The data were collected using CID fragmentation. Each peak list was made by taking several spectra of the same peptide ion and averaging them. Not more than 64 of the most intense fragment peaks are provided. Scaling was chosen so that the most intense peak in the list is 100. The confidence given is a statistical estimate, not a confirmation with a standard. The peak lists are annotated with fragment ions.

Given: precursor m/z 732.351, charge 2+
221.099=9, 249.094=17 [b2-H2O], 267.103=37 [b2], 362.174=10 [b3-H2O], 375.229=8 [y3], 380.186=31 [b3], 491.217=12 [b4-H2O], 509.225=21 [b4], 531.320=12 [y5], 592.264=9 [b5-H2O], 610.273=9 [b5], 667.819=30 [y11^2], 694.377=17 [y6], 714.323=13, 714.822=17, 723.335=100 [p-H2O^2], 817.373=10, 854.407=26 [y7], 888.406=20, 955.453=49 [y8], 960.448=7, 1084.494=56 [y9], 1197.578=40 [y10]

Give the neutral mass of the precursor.
The expression (m/z − 1.00728) × 2 evaluates to 1462.687 Da.

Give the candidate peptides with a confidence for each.
EHIETC(cam)YGVLSR, 0.99

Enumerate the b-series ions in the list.
b2, b3, b4 and b5.

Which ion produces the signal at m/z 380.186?
Ion: b3. m/z: 380.186. Corresponds to the first 3 residues (EHI), charge 1+.

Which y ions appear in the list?
y3, y5, y6, y7, y8, y9, y10 and y11.